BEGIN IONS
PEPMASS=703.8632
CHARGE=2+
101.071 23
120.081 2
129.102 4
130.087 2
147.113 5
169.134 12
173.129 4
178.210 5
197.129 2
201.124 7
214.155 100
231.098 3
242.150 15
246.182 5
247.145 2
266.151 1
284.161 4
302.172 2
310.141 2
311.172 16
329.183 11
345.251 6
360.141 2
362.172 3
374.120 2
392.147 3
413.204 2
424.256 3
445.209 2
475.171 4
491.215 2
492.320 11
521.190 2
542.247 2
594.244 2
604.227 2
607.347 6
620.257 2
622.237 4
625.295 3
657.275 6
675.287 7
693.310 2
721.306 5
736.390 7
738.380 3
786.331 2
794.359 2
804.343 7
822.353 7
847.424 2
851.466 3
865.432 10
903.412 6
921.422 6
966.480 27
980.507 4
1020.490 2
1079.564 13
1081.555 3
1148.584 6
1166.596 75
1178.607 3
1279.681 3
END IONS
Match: none found
Measured neutral mass: 1405.712 Da

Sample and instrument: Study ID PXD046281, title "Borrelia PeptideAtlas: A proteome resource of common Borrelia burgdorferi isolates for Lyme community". The sample material stems from Borreliella burgdorferi. Recorded for this sample: run type: fraction series; strain: B31-5A4; extract: total proteome, high pH reversed-phase fractionation; fraction: fraction 11.